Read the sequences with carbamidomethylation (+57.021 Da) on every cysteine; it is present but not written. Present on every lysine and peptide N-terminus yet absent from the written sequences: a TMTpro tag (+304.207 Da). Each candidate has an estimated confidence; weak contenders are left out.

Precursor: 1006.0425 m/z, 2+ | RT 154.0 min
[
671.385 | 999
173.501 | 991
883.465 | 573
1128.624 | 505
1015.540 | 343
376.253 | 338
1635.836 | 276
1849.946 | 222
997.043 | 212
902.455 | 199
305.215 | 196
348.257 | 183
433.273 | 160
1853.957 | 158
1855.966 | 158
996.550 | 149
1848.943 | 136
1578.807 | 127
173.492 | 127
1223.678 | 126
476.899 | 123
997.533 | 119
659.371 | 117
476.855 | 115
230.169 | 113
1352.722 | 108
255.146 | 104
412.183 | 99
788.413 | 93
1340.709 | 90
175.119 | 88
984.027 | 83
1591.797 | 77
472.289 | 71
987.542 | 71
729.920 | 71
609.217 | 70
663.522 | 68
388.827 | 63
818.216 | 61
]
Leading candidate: AGPEENLIPDAQVTPR [99%]
Intensity explained: 67%
From protein: Fibulin-2 (Fbln2, P37889)
Taxon: Mus musculus
Order not shown by the fragments: P3-E4, P9-D10, A11-Q12, V13-P15
Peak identities: {"671.385": "y6", "883.465": "y8", "1128.624": "b8", "1015.540": "b7", "376.253": "b1", "1635.836": "y15", "997.043": "p-H2O++", "902.455": "b6", "305.215": "whole tag", "348.257": "a1", "433.273": "b2", "996.550": "y9", "1578.807": "y14", "1223.678": "y11", "997.533": "p-NH3++", "659.371": "b4", "1352.722": "y12", "255.146": "y2-NH3", "412.183": "internal-PDAQ", "788.413": "b5", "1340.709": "b10", "175.119": "y1", "472.289": "y4", "987.542": "a7"}

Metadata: The sample originates from Mus musculus. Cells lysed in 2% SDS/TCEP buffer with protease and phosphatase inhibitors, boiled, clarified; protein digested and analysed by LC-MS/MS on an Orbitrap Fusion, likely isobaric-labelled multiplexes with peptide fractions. Protease: trypsin. Instrument used: Orbitrap Fusion. Fragmentation used: HCD.